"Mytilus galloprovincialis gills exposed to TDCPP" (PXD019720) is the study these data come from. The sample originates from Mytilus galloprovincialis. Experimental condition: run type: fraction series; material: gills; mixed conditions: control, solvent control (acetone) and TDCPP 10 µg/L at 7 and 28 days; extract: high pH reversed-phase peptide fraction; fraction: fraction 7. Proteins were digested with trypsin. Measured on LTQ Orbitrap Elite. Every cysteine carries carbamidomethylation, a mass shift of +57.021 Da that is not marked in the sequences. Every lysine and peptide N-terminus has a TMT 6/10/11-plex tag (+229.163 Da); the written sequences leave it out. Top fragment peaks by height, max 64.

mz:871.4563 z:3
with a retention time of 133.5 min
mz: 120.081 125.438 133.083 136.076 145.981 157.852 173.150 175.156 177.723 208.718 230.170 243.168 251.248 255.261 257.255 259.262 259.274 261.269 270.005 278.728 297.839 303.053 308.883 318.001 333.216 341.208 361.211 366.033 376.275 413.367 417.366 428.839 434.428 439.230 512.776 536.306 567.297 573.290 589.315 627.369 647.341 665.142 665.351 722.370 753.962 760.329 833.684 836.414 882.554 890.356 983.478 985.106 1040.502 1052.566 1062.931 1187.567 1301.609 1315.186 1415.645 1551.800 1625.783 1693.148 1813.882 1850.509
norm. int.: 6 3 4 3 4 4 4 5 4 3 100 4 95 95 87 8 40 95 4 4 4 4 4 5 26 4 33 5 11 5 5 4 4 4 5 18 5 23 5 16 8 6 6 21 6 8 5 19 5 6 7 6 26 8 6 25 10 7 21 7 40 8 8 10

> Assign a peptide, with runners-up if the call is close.
MPDGKPLNNFGFNGECK, probability 0.99

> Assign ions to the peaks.
120.081: Imm-F | 230.170: intact tag | 333.216: a1 | 361.211: b1 | 376.275: y1 | 439.230: PLNN internal | 536.306: y2 | 573.290: b3 | 627.369: PDGK internal | 647.341: y3-18 | 665.351: y3 | 722.370: y4 | 836.414: y5 | 983.478: y6 | 1040.502: y7 | 1187.567: y8 | 1301.609: y9 | 1415.645: y10 | 1625.783: y12

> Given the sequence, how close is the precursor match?
Calculation gives m/z 871.4571, hence an error of -0.9 ppm.